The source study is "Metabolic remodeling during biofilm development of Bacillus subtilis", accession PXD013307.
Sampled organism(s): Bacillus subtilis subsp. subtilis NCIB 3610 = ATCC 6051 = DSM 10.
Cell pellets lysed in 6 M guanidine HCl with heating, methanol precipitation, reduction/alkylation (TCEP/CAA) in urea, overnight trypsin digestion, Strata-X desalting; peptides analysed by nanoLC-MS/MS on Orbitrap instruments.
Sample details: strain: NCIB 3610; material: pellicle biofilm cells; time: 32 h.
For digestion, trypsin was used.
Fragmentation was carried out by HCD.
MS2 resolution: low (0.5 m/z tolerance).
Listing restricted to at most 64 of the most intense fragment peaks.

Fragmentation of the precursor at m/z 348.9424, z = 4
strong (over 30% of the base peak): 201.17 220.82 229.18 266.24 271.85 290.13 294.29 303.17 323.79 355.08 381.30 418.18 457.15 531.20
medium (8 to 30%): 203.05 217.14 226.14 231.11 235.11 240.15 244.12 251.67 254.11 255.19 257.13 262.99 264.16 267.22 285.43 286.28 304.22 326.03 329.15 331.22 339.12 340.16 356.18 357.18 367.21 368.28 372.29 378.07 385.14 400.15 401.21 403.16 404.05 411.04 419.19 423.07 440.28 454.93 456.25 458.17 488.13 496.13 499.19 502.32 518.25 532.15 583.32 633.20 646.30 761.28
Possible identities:
1) RFVAGDTIESAVK [40%]
Neutral mass: 1391.740 Da
Annotated peaks: 266.24: b5++, 323.79: y6++ or b6++, 385.14: b3-H2O, 403.16: b3, 456.25: b4-H2O, 531.20: b5, 532.15: b5 13C, 646.30: y6 or b6